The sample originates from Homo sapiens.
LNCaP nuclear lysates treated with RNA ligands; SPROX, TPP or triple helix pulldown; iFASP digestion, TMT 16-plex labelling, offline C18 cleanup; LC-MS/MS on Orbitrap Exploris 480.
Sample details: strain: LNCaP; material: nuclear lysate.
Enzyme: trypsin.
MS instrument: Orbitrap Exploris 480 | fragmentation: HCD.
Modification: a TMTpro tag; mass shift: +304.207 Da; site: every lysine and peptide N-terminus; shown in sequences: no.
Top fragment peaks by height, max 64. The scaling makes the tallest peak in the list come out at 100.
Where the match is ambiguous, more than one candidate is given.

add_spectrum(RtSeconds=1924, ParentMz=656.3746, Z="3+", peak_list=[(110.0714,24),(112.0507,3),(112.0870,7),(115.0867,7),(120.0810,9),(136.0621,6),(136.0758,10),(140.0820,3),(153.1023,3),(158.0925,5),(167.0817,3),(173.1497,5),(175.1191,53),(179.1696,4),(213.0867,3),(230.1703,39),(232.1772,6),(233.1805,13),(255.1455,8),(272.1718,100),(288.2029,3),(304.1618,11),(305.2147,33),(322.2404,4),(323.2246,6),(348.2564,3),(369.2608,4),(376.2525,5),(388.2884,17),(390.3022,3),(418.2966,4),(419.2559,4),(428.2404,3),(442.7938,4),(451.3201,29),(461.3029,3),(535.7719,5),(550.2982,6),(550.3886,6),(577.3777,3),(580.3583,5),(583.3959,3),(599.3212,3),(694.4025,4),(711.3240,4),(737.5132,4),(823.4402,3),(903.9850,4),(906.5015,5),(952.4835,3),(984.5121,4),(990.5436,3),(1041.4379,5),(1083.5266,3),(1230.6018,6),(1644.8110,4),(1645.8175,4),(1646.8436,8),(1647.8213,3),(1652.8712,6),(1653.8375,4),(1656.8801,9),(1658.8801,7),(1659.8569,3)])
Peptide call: KFMEENEK
How sure: high, 90%
Modifications: only the fixed ones
Molecular formula: C69[13C]21H146N14[15N]6O25S
Monoisotopic mass: 1966.1015 Da
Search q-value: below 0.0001
Protein's organism: Homo sapiens
Precursor neutral mass: 1966.102 Da
Order not fixed by the main ion series: none
Peak assignments: 305.2147 (whole tag), 451.3201 (y1), 120.0810 (imm. F), 1230.6018 (y7), 580.3583 (y2), 694.4025 (y3), 737.5132 (b1), 369.2608 (b1 2+), 442.7938 (b2 2+), 823.4402 (y4), 952.4835 (y5), 1083.5266 (y6)